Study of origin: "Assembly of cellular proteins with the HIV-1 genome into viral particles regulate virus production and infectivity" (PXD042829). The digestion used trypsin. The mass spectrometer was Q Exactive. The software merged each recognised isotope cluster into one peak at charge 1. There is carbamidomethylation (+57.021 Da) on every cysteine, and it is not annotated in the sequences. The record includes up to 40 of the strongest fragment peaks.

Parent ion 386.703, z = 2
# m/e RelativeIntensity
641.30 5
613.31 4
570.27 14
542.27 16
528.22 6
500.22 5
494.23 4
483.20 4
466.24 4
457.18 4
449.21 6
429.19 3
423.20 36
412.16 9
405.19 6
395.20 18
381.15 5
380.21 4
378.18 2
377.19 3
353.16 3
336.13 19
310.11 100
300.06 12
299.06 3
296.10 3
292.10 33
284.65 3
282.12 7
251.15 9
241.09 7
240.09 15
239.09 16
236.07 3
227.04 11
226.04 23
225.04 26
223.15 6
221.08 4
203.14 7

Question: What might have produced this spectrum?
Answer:
#1 GDHLFAL: 85%

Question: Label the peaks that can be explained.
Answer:
  203.14 y2
  223.15 int HL-CO
  251.15 int HL
  282.12 a3
  292.10 b3-H2O
  310.11 b3
  395.20 a4
  405.19 b4-H2O
  423.20 b4
  542.27 a5
  570.27 b5
  613.31 a6
  641.30 b6

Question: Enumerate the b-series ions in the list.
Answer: b3, b4, b5 and b6.

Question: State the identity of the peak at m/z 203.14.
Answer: The peak at m/z 203.14 comes from y2, that is, the last 2 residues (AL), charge 1+.

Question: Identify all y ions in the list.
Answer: y2.